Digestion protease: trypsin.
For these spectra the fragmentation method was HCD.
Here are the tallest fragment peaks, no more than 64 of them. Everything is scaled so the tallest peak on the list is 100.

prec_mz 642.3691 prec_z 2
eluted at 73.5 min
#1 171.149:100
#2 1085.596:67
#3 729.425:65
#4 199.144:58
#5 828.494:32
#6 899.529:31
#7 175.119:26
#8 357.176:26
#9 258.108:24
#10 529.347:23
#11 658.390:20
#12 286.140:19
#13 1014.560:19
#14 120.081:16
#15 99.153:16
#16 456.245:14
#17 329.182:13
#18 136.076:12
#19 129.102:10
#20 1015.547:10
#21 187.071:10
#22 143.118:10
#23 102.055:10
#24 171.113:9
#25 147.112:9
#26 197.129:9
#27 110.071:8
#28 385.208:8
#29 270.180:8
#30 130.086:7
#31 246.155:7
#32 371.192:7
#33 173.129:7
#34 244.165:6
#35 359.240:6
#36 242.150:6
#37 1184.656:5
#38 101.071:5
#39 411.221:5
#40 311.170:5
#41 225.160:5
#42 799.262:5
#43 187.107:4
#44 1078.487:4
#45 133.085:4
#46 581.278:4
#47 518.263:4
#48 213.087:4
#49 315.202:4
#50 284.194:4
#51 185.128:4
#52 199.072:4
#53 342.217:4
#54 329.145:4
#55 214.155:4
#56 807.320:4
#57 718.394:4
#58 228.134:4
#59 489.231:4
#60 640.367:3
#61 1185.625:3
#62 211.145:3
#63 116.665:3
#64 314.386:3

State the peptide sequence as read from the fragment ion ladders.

The uncharged mass of the precursor at m/z 642.3691 (2+) is 1282.724 Da.

y ladder, starting at 19.018 for water plus a proton, read from the C-terminus:
y1 175.119: +156.101 = R
y2 246.155: +71.036 = A
y3 359.240: +113.085 = L/I
y5 529.347: +170.107 = a gap that may be A + V, or G + L/I (this step gives no order)
y6 658.390: +129.043 = E
y7 729.425: +71.035 = A
y8 828.494: +99.069 = V
y9 899.529: +71.035 = A
y10 1014.560: +115.031 = D
y11 1085.596: +71.036 = A
y12 1184.656: +99.060 = V
MH+ exceeds the last y ion by 99.07, corresponding to V

b ions: N-terminus first, starting mass one proton (1.007):
b2 199.144: +198.137 = possibly V + V
b3 270.180: +71.036 = A
b4 385.208: +115.028 = D
b5 456.245: +71.037 = A

So far the sequence reads VVADAVAE<gap 170.107>LAR, with masses in place of the unread parts. I and L are not distinguished.

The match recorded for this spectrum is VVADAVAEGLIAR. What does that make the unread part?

170.107: GL, 170.106 by calculation
Total: 1282.725 Da calculated, 1282.724 Da from the precursor.

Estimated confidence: 99%
Peak labels: a2+ at 171.15, y11+ at 1085.60, y7+ at 729.43, b2+ at 199.14, y8+ at 828.49, y9+ at 899.53, y1+ at 175.12, VADA internal at 357.18, ADA internal at 258.11, y5+ at 529.35, y6+ at 658.39, VAD internal at 286.14, y10+ at 1014.56, b5+ at 456.25, AD internal at 187.07, VA-CO internal at 143.12, imm E at 102.06, VA internal at 171.11, b4+ at 385.21, b3+ at 270.18, y2+ at 246.16, AVAE internal at 371.19, y3+ at 359.24, AVA internal at 242.15, y12+ at 1184.66, IA internal at 185.13, y3-NH3+ at 342.22